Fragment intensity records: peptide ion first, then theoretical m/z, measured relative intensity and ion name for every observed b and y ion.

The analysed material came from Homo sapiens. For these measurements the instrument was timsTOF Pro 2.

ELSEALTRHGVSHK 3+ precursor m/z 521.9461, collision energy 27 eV
243.134 [0.084] b2
330.166 [0.040] b3
371.204 [0.105] y3
410.730 [0.061] y7^2
461.254 [0.122] y8^2
470.272 [0.028] y4
517.796 [0.250] y9^2
527.294 [0.075] y5
530.246 [0.037] b5
547.783 [0.006] b10^2
553.315 [0.343] y10^2
597.317 [0.030] b11^2
617.836 [0.280] y11^2
643.330 [0.053] b6
661.352 [1.000] y12^2
664.353 [0.013] y6
709.363 [0.114] b13^2
717.894 [0.106] y13^2
820.454 [0.028] y7
900.479 [0.034] b8
921.501 [0.043] y8
1034.585 [0.047] y9
1105.623 [0.026] y10
1193.627 [0.025] b11

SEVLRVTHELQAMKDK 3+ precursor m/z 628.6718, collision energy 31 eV
393.229 [0.882] b7^2
461.759 [0.595] b8^2
481.752 [0.726] y8^2
521.275 [0.771] y4
526.280 [0.516] b9^2
582.822 [0.751] b10^2
592.312 [1.000] y5
646.852 [0.654] b11^2
682.370 [0.771] b12^2
684.404 [0.203] b6
720.371 [0.621] y6
784.932 [0.529] y13^2
785.452 [0.706] b7
811.938 [0.451] b14^2
833.455 [0.536] y7
834.467 [0.379] y14^2
922.510 [0.621] b8
962.498 [0.575] y8
1051.553 [0.575] b9
1099.556 [0.059] y9
1164.637 [0.386] b10
1494.773 [0.059] b13

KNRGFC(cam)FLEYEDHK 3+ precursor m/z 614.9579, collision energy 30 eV
284.172 [0.239] y2
346.156 [0.110] y5^2
382.187 [0.212] b6^2
399.199 [0.117] y3
399.246 [0.155] b3
410.677 [0.126] y6^2
455.721 [0.654] b7^2
456.268 [0.126] b4
467.219 [0.165] y7^2
512.263 [0.314] b8^2
528.241 [0.184] y4
540.753 [0.140] y8^2
576.785 [0.282] b9^2
603.336 [0.184] b5
620.769 [0.179] y9^2
658.316 [0.183] b10^2
691.305 [0.770] y5
722.814 [0.196] y11^2
722.838 [0.180] b11^2
763.367 [0.135] b6
780.351 [0.399] b12^2
800.864 [0.095] y12^2
820.347 [1.000] y6
848.880 [0.134] b13^2
857.886 [0.134] y13^2
910.435 [0.314] b7
933.431 [0.247] y7
1023.519 [0.124] b8
1080.500 [0.034] y8
1152.562 [0.095] b9
1559.695 [0.091] b12

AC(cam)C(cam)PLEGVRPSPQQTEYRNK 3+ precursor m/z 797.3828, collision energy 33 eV
392.106 [0.582] b3
582.294 [0.589] y9^2
602.242 [0.507] b5
810.410 [0.642] y6
894.953 [0.694] y15^2
1000.021 [1.000] y17^2
1080.037 [0.709] y18^2

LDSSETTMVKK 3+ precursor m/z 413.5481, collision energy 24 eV
229.118 [0.377] b2
316.150 [0.477] b3
374.276 [0.500] y3
462.247 [0.423] y8^2
505.317 [0.282] y4
505.763 [0.664] y9^2
563.276 [1.000] y10^2
606.364 [0.473] y5
707.412 [0.504] y6
836.455 [0.386] y7
923.487 [0.405] y8

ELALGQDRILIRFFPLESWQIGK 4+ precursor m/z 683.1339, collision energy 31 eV
243.134 [0.198] b2
314.171 [0.335] b3
316.182 [0.424] y5^2
317.218 [0.315] y3
359.698 [0.315] y6^2
424.219 [0.261] y7^2
427.255 [0.303] b4
445.277 [0.646] y4
529.287 [0.350] y9^2
631.356 [0.728] y5
718.388 [1.000] y6
754.406 [0.358] y12^2
763.446 [0.638] b13^2
810.948 [0.479] y13^2
836.980 [0.323] b14^2
847.431 [0.658] y7
867.490 [0.572] y14^2
883.463 [0.276] b8
885.507 [0.377] b15^2
942.049 [0.191] b16^2
960.515 [0.319] y8
1006.570 [0.327] b17^2
1057.568 [0.288] y9
1143.126 [0.374] b19^2

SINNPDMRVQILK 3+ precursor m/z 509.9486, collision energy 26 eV
315.166 [0.577] b3
444.278 [0.488] y7^2
501.340 [0.312] y4
550.318 [0.479] y9^2
607.340 [0.395] y10^2
664.361 [1.000] y11^2
691.366 [0.437] b12^2
887.549 [0.140] y7
1002.576 [0.163] y8
1099.629 [0.316] y9

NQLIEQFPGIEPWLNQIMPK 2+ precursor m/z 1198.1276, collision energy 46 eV
244.166 [0.500] y2
356.193 [0.634] b3
375.206 [0.375] y3
469.277 [0.634] b4
488.290 [0.435] y4
598.320 [0.276] b5
616.349 [0.323] y5
726.378 [0.845] b6
730.392 [0.569] y6
843.476 [0.271] y7
873.446 [1.000] b7
1027.521 [0.366] b9
1029.555 [0.276] y8
1126.608 [0.371] y9
1140.605 [0.198] b10
1255.650 [0.155] y10
1269.647 [0.328] b11
1368.734 [0.254] y11
1425.756 [0.271] y12
1522.809 [0.159] y13
1669.877 [0.203] y14